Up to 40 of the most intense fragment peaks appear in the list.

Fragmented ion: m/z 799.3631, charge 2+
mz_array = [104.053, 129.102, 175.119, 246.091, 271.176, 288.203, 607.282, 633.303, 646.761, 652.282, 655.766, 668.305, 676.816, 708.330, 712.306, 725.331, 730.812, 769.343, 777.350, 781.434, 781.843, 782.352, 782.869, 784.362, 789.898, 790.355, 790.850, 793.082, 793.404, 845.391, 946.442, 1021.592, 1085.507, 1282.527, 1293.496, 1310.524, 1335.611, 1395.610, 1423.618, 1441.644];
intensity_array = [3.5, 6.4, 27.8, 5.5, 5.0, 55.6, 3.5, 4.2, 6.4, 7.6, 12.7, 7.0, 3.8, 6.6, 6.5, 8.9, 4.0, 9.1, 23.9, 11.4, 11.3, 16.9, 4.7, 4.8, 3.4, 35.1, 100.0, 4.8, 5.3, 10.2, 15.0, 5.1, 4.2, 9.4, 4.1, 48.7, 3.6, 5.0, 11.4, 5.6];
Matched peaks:
m/z 104.053: imm. M
m/z 175.119: y1
m/z 246.091: b2
m/z 271.176: y2-NH3
m/z 288.203: y2
m/z 607.282: y5
m/z 633.303: y10 2+
m/z 646.761: b11-H2O 2+
m/z 652.282: b5
m/z 655.766: b11 2+
m/z 668.305: y11-NH3 2+
m/z 676.816: y11 2+
m/z 708.330: y6
m/z 712.306: b12 2+
m/z 725.331: y12-NH3 2+
m/z 790.355: p-H2O 2+
m/z 790.850: p-NH3 2+
m/z 845.391: y7
m/z 946.442: y8
m/z 1085.507: y9-NH3
m/z 1282.527: a11
m/z 1293.496: b11-NH3
m/z 1310.524: b11
m/z 1335.611: y11-NH3
m/z 1395.610: a12
m/z 1423.618: b12
Best match: MNSYRTHTCSELR
Match confidence: 99%
Modifications: none | Molecular formula: C64H104N22O22S2 | Precursor mass error: -1.3 ppm | Share of listed intensity explained: 78% | Cleavages seen: 8 of 12 | Protein: Aspartate--tRNA(Asp/Asn) ligase (aspS, B2UKU7) | Location: 1-13 | Organism: Akkermansia muciniphila | Residues whose order the peaks leave open: M1-N2, Y4-R5, C9-E11

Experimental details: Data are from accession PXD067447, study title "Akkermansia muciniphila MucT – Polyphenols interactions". Species sampled: Akkermansia muciniphila ATCC BAA-835. Sample details: strain: MucT (ATCC BAA-835); material: cells; medium: basal medium; treatment: vehicle control; time: 21 h. The proteins were cleaved with trypsin. These are HCD spectra acquired on Orbitrap Exploris 480.